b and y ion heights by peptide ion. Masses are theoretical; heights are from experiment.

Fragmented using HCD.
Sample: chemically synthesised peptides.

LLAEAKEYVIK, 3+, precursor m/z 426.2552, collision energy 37
mz 147.113 abund 100.0 (y1)
mz 227.175 abund 22.0 (b2)
mz 260.197 abund 58.0 (y2)
mz 298.213 abund 2.0 (b3)
mz 359.265 abund 12.0 (y3)
mz 390.237 abund 6.0 (y6(2+))
mz 425.755 abund 12.0 (y7(2+))
mz 490.277 abund 3.0 (y8(2+))
mz 522.329 abund 23.0 (y4)
mz 525.795 abund 12.0 (y9(2+))
mz 651.371 abund 32.0 (y5)
mz 755.430 abund 1.0 (b7)
mz 779.466 abund 17.0 (y6)
mz 850.503 abund 23.0 (y7)
mz 979.546 abund 10.0 (y8)
mz 1050.583 abund 4.0 (y9)

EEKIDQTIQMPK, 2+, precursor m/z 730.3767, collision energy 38
mz 147.113 abund 25.0 (y1)
mz 244.166 abund 100.0 (y2)
mz 259.092 abund 3.0 (b2)
mz 375.206 abund 24.0 (y3)
mz 387.187 abund 4.0 (b3)
mz 500.271 abund 11.0 (b4)
mz 503.265 abund 11.0 (y4)
mz 601.334 abund 5.0 (y10(2+))
mz 615.298 abund 4.0 (b5)
mz 616.349 abund 6.0 (y5)
mz 717.396 abund 6.0 (y6)
mz 743.357 abund 2.0 (b6)
mz 844.405 abund 3.0 (b7)
mz 845.455 abund 6.0 (y7)
mz 960.482 abund 25.0 (y8)
mz 1073.566 abund 12.0 (y9)
mz 1085.547 abund 2.0 (b9)
mz 1201.661 abund 2.0 (y10)

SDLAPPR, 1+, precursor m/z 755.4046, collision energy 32
mz 175.119 abund 10.0 (y1)
mz 272.172 abund 4.0 (y2)
mz 316.150 abund 11.0 (b3)
mz 369.224 abund 24.0 (y3)
mz 387.187 abund 6.0 (b4)
mz 440.262 abund 5.0 (y4)
mz 484.240 abund 3.0 (b5)
mz 553.346 abund 100.0 (y5)

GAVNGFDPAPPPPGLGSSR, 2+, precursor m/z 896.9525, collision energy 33
mz 175.119 abund 3.0 (y1)
mz 228.134 abund 4.0 (b3)
mz 342.177 abund 1.0 (b4)
mz 399.199 abund 3.0 (b5)
mz 406.204 abund 5.0 (y4)
mz 434.238 abund 6.0 (y9(2+))
mz 482.764 abund 25.0 (y10(2+))
mz 519.289 abund 1.0 (y5)
mz 576.310 abund 3.0 (y6)
mz 661.294 abund 4.0 (b7)
mz 673.363 abund 7.0 (y7)
mz 770.416 abund 16.0 (y8)
mz 829.384 abund 8.0 (b9)
mz 867.468 abund 23.0 (y9)
mz 964.521 abund 100.0 (y10)
mz 1035.558 abund 8.0 (y11)
mz 1132.611 abund 78.0 (y12)
mz 1247.638 abund 12.0 (y13)
mz 1451.728 abund 1.0 (y15)

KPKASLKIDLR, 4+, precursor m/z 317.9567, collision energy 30
mz 175.119 abund 13.0 (y1)
mz 226.155 abund 15.0 (b2)
mz 258.661 abund 2.0 (y4(2+))
mz 288.203 abund 100.0 (y2)
mz 313.205 abund 4.0 (b6(2+))
mz 322.708 abund 8.0 (y5(2+))
mz 379.250 abund 3.0 (y6(2+))
mz 380.908 abund 14.0 (y10(3+))
mz 403.230 abund 34.0 (y3)
mz 422.766 abund 7.0 (y7(2+))
mz 458.285 abund 11.0 (y8(2+))
mz 516.314 abund 29.0 (y4)
mz 522.332 abund 12.0 (y9(2+))
mz 625.403 abund 4.0 (b6)
mz 644.409 abund 14.0 (y5)
mz 757.493 abund 4.0 (y6)
mz 844.525 abund 5.0 (y7)
mz 915.562 abund 3.0 (y8)

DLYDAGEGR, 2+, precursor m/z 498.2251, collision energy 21
mz 229.118 abund 71.0 (b2)
mz 232.140 abund 6.0 (y2)
mz 361.183 abund 4.0 (y3)
mz 384.170 abund 51.0 (y7(2+))
mz 392.182 abund 16.0 (b3)
mz 418.204 abund 37.0 (y4)
mz 440.712 abund 4.0 (y8(2+))
mz 489.242 abund 37.0 (y5)
mz 507.209 abund 10.0 (b4)
mz 578.246 abund 8.0 (b5)
mz 604.269 abund 80.0 (y6)
mz 767.332 abund 100.0 (y7)

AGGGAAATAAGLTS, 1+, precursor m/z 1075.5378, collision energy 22
mz 314.146 abund 3.0 (b5)
mz 385.183 abund 12.0 (b6)
mz 448.240 abund 2.0 (y5)
mz 456.220 abund 19.0 (b7)
mz 519.277 abund 7.0 (y6)
mz 557.268 abund 35.0 (b8)
mz 620.325 abund 28.0 (y7)
mz 628.305 abund 57.0 (b9)
mz 691.362 abund 14.0 (y8)
mz 699.342 abund 72.0 (b10)
mz 756.363 abund 40.0 (b11)
mz 762.399 abund 6.0 (y9)
mz 833.436 abund 3.0 (y10)
mz 869.448 abund 100.0 (b12)
mz 890.458 abund 1.0 (y11)
mz 947.479 abund 3.0 (y12)
mz 970.495 abund 53.0 (b13)